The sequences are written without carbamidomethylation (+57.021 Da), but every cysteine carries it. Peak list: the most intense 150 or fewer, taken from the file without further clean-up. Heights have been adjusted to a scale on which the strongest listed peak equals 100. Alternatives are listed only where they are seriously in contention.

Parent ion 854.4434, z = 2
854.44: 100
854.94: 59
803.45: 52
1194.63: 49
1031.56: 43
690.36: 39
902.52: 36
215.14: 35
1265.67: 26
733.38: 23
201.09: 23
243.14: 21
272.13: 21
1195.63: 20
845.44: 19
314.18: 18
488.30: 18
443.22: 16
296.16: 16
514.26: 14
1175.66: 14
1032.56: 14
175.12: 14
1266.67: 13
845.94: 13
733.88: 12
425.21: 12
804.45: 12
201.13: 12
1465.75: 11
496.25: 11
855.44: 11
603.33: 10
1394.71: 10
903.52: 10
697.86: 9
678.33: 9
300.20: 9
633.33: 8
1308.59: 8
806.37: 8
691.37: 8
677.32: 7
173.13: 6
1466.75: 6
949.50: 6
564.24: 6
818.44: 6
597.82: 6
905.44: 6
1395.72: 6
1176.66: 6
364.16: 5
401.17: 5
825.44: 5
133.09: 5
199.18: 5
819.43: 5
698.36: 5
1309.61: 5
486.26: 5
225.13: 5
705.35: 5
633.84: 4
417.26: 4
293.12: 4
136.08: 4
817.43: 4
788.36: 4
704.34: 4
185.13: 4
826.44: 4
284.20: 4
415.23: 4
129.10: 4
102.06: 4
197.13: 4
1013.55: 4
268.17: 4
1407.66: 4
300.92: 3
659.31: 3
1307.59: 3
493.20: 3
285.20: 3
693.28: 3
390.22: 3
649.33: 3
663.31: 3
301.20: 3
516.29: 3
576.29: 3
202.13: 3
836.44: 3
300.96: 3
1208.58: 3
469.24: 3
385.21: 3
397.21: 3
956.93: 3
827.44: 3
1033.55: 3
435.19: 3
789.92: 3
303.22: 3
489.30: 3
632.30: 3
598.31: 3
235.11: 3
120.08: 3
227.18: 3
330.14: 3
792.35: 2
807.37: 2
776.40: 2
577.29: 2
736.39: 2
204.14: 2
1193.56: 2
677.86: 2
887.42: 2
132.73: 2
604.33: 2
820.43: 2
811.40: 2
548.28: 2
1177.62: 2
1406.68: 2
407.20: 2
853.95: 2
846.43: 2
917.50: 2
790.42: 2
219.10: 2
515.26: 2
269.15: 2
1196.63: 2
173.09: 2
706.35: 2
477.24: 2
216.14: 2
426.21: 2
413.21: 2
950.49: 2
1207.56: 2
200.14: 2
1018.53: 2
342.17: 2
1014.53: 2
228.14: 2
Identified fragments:
102.06,a1
136.08,imm. Y
173.09,internal AE-CO
175.12,y1
185.13,internal IA
201.09,internal AE
215.14,a2
216.14,a2 13C
225.13,b2-H2O
235.11,internal AY
243.14,b2
272.13,internal AEA
293.12,internal YE
296.16,b3-H2O
303.22,y2
314.18,b3
364.16,internal EAY
385.21,internal IAEA
415.23,a4
417.26,y3
425.21,b4-H2O
426.21,b4-H2O 13C
435.19,internal AEAY
443.22,b4
486.26,a5
488.30,y4
489.30,y4 13C
493.20,internal EAYE
496.25,b5-H2O
514.26,b5
515.26,b5 13C
516.29,y9++
597.82,y10++
603.33,y5
604.33,y5 13C
633.33,y11++
633.84,y11++ 13C
649.33,a6
659.31,b6-H2O
677.32,b6
690.36,y6
691.37,y6 13C
697.86,y12++
698.36,y12++ 13C
733.38,y13++
733.88,y13++ 13C
788.36,b7-H2O
789.92,y14++
803.45,y7
804.45,y7 13C
806.37,b7
807.37,b7 13C
845.44,prec-H2O++
845.94,prec-H2O++ 13C
846.43,prec-H2O++ 13C2
854.44,prec++
854.94,prec++ 13C
855.44,prec++ 13C2
887.42,b8-H2O
902.52,y8
903.52,y8 13C
905.44,b8
1013.55,y9-H2O
1014.53,y9-NH3
1018.53,b9
1031.56,y9
1032.56,y9 13C
1194.63,y10
1195.63,y10 13C
1196.63,y10 13C2
1265.67,y11
1266.67,y11 13C
1394.71,y12
1395.72,y12 13C
1465.75,y13
1466.75,y13 13C
Match: EIAEAYEVLSDANKR [0.99]
PTMs: none; Precursor error: +14.5 ppm; Matched intensity: 78%; Bonds covered: 14 of 14; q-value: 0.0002; Protein: Chaperone protein DnaJ (dnaJ, A0A2R7ZZS2); Residues: 48-62
Probably mixed in: SIVVDCDVIQADGGTR (2+), giving b2 201.13, b3 300.20, y4 390.22, y7 704.34, y8 817.43

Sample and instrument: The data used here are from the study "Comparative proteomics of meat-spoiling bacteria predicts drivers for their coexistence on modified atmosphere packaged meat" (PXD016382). Experimental condition: material: bacterial cells; medium: meat simulation medium; time: exponential growth phase. Protein cleavage by trypsin. Spectra were recorded on Q Exactive HF-X using HCD fragmentation.